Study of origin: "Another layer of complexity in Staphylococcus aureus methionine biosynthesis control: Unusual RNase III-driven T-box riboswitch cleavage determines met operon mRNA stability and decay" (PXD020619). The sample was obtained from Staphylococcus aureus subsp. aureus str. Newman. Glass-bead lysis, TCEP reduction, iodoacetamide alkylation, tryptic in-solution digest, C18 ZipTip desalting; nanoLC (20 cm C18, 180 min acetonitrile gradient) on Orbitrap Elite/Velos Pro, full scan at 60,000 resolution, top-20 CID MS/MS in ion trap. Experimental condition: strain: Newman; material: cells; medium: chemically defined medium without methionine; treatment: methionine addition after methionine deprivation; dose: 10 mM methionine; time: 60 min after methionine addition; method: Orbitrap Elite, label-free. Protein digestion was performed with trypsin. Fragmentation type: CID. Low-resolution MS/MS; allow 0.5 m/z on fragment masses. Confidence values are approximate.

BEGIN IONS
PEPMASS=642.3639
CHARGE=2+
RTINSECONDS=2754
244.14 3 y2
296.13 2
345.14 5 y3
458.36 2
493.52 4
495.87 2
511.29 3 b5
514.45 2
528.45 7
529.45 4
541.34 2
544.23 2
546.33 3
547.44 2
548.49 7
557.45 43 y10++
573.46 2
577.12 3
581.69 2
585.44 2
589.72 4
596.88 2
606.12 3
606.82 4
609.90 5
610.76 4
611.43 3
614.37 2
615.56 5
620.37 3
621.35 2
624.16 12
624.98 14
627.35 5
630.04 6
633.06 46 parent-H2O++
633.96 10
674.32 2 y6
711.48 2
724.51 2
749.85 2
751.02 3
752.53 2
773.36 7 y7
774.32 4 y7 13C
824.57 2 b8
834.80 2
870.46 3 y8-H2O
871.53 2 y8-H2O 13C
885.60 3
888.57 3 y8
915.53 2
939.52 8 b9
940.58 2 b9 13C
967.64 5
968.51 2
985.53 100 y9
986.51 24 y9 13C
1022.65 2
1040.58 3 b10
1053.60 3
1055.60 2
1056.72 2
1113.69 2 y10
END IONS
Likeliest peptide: GIKPDVTIDTPK
How sure: 0.99
PTMs: none
Chemical formula: C57H98N14O19
Theoretical neutral mass: 1282.7133 Da
Bonds covered: 8 of 11
Protein: Probable CtpA-like serine protease (SAV1420, Q99U67)